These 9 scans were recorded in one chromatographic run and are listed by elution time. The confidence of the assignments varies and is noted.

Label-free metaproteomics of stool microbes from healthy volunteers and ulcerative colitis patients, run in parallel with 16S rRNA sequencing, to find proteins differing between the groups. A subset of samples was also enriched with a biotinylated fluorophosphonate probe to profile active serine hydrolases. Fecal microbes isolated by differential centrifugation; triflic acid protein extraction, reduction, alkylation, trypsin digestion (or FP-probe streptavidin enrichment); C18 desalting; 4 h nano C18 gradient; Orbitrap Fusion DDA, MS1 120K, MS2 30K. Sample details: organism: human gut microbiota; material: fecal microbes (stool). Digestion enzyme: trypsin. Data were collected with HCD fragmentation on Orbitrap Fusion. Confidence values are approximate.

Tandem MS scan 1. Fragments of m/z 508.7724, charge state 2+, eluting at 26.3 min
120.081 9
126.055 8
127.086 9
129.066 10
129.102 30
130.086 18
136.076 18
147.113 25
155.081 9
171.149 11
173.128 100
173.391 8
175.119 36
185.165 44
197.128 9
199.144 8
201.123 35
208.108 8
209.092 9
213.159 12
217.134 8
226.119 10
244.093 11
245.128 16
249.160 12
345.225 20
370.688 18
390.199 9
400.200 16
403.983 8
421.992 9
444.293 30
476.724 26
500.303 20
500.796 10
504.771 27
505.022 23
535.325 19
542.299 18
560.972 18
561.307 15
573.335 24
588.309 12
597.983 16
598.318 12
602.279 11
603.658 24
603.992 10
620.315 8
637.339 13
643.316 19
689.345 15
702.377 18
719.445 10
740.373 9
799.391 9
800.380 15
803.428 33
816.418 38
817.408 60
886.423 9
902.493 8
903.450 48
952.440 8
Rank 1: LSNEEVAVR
Chance of being right: 99%
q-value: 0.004
Fragment annotation:
175.119,y1+
345.225,y3+
444.293,y4+
573.335,y5+
702.377,y6+
816.418,y7+
903.450,y8+
201.123,b2+
799.391,y7-NH3+
400.200,y7-NH3++
886.423,y8-NH3+
173.128,a2+

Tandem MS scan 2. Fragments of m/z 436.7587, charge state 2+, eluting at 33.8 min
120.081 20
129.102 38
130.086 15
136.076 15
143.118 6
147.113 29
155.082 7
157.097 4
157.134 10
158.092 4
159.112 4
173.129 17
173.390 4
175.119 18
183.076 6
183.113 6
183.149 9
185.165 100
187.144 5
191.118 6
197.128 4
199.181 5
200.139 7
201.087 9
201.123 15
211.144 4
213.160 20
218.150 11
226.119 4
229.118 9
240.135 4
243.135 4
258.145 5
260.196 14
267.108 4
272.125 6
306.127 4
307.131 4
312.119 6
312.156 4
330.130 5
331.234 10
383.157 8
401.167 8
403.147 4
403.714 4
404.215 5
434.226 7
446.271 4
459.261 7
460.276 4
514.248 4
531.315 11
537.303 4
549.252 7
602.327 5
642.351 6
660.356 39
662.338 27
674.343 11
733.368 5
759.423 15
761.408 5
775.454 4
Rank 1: LVEAEALK
Chance of being right: 99%
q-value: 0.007
Fragment annotation:
147.113,y1+
260.196,y2+
331.234,y3+
460.276,y4+
531.315,y5+
660.356,y6+
759.423,y7+
213.160,b2+
129.102,y1-H2O+
130.086,y1-NH3+
642.351,y6-H2O+
185.165,a2+
272.125,internal-AEA
312.119,internal-EAE-H2O
330.130,internal-EAE
401.167,internal-EAEA

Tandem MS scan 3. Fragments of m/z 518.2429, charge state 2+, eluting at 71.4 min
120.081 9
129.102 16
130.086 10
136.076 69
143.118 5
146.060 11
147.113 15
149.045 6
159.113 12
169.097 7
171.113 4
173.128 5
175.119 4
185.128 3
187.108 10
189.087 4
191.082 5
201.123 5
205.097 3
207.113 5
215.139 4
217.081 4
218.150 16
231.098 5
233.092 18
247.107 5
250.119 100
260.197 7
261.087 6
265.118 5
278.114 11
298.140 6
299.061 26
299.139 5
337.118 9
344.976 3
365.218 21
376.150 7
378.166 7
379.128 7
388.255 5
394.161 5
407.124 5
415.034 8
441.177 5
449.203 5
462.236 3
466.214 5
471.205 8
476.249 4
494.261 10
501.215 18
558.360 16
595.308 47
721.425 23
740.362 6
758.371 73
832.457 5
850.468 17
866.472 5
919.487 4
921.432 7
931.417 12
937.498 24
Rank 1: NYYTEFAK
Chance of being right: 99%
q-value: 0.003
Fragment annotation:
147.113,y1+
218.150,y2+
365.218,y3+
494.261,y4+
595.308,y5+
758.371,y6+
921.432,y7+
278.114,b2+
441.177,b3+
129.102,y1-H2O+
130.086,y1-NH3+
201.123,y2-NH3+
476.249,y4-H2O+
740.362,y6-H2O+
261.087,b2-NH3+
250.119,a2+
231.098,internal-TE
247.107,internal-YT-H2O
265.118,internal-YT
376.150,internal-YTE-H2O
378.166,internal-TEF
394.161,internal-YTE
449.203,internal-TEFA
120.081,Imm-F
136.076,Imm-Y

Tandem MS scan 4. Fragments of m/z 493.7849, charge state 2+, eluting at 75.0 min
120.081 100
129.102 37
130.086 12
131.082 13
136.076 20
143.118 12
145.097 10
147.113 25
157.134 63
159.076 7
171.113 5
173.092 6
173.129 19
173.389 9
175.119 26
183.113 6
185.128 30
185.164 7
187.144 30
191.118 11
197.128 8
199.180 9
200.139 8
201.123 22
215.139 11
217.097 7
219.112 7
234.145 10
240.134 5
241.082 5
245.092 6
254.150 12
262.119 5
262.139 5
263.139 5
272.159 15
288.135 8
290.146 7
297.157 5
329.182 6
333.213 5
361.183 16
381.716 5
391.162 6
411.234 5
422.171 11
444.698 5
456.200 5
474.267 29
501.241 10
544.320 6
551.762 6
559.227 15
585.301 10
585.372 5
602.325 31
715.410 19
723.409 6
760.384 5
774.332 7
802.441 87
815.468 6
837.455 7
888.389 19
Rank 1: ALSLQLADR
Chance of being right: 99%
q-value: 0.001
Fragment annotation:
175.119,y1+
290.146,y2+
361.183,y3+
474.267,y4+
602.325,y5+
715.410,y6+
802.441,y7+
185.128,b2+
272.159,b3+
585.301,y5-NH3+
254.150,b3-H2O+
157.134,a2+
329.182,internal-SLQ

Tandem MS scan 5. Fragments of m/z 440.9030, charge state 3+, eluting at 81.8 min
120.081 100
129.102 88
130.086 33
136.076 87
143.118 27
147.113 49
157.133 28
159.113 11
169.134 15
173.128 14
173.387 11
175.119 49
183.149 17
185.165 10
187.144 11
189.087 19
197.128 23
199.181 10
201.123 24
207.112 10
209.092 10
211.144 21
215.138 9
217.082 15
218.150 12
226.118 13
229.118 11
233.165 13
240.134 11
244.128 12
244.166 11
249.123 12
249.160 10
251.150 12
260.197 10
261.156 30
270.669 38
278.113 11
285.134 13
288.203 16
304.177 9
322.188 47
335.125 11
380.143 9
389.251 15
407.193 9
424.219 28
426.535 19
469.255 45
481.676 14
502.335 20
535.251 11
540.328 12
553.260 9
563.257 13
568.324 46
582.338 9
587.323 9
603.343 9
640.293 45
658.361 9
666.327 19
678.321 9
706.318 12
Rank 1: ALHFVISEYNK
Chance of being right: 99%
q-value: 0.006
Fragment annotation:
147.113,y1+
261.156,y2+
424.219,y3+
553.260,y4+
640.293,y5+
322.188,b3+
469.255,b4+
568.324,b5+
129.102,y1-H2O+
130.086,y1-NH3+
244.128,y2-NH3+
407.193,y3-NH3+
535.251,y4-H2O+
304.177,b3-H2O+
157.133,a2+
540.328,a5+
173.128,internal-IS-CO
189.087,internal-SE-CO
201.123,internal-IS
217.082,internal-SE
251.150,internal-LH
278.113,internal-YN
285.134,internal-HF
380.143,internal-SEY
120.081,Imm-F
136.076,Imm-Y

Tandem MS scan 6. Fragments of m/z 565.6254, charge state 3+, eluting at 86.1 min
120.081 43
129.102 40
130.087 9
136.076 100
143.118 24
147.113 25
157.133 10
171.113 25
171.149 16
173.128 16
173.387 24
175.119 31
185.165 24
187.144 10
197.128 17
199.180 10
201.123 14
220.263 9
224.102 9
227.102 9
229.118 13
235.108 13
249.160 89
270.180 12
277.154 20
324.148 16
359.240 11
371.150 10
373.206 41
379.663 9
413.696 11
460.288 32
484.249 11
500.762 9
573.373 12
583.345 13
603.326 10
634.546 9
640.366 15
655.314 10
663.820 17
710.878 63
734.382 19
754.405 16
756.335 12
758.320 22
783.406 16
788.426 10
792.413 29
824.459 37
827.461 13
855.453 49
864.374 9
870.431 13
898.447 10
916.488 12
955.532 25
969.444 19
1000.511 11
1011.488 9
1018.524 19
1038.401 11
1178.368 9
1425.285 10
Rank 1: none found

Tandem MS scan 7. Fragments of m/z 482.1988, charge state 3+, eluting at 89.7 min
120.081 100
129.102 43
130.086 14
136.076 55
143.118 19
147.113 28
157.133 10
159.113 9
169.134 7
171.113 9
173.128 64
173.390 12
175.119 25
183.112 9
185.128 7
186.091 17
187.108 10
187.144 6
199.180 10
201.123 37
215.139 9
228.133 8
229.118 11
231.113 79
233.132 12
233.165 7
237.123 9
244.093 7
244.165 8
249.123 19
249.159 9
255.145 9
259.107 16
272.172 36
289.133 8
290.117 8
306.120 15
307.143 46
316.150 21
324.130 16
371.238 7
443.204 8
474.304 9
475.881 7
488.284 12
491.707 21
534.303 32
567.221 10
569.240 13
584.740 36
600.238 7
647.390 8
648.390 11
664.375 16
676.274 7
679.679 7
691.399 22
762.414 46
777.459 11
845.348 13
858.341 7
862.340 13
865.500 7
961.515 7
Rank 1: EFGEHFEFDC(cam)K
Chance of being right: 95%
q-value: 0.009
Fragment annotation:
147.113,y1+
307.143,y2+
569.240,y4+
845.348,y6+
491.707,y7++
584.740,y9++
600.238,b5+
129.102,y1-H2O+
130.086,y1-NH3+
289.133,y2-H2O+
290.117,y2-NH3+
259.107,b2-H2O+
858.341,b7-H2O+
249.123,a2+
306.120,internal-GEH-H2O
324.130,internal-GEH
120.081,Imm-F

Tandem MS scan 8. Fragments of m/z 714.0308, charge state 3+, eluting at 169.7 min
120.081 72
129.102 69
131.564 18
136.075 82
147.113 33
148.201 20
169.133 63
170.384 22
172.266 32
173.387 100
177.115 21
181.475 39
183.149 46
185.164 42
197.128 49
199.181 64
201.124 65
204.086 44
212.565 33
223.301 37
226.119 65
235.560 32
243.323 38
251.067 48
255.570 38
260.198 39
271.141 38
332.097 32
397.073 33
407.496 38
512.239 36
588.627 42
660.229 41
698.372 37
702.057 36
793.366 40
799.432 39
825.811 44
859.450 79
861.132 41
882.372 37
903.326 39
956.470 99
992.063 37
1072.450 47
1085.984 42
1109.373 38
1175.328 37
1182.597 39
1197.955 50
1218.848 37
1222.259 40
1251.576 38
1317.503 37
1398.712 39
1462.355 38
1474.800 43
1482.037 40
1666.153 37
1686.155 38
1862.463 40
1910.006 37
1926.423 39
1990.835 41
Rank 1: none found

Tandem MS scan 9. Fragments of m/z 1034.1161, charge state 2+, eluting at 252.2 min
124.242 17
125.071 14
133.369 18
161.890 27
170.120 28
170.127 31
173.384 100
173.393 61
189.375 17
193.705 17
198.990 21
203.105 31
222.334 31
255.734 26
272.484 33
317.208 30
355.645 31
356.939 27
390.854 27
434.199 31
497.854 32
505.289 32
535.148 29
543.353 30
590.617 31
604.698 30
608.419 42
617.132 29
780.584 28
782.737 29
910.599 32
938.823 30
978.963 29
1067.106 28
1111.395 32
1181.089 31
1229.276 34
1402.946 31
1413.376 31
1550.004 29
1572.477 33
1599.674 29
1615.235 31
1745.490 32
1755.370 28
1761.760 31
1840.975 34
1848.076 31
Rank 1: unidentified